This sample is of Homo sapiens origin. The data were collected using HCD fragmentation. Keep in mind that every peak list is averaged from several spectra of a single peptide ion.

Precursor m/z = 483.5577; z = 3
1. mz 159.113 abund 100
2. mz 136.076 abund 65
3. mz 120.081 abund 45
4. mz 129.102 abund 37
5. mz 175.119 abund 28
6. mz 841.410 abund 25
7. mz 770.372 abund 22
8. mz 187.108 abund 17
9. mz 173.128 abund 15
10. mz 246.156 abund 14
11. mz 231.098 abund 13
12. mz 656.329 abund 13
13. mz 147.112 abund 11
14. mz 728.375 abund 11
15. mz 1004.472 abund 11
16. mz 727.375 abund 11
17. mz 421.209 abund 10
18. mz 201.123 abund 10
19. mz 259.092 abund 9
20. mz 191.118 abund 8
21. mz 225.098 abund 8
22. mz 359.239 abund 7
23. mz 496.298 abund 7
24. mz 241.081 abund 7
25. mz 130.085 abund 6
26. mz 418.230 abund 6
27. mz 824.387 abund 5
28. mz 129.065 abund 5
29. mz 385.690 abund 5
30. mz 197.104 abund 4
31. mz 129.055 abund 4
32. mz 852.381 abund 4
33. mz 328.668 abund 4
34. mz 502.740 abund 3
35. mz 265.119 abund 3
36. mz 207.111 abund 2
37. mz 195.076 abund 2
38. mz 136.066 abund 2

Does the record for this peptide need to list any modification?
Yes. Present: carbamidomethylation on C8.

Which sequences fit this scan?
SVEEYANC(cam)HLAR
Certainty: 0.99

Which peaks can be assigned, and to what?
{"y1": 175.119, "y2": 246.156, "y3": 359.239, "y4": 496.298, "y5": 656.329, "y5++": 328.668, "y6": 770.372, "y6++": 385.690, "y7": 841.410, "y7++": 421.209, "y8": 1004.472, "y8++": 502.740, "b2": 187.108, "y7-NH3": 824.387, "a2": 159.113, "int(EE-CO)": 231.098, "int(EE-H2O)": 241.081, "int(EE)": 259.092, "Y immonium": 136.076}

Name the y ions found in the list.
y1, y2, y3, y4, y5, y6, y7 and y8.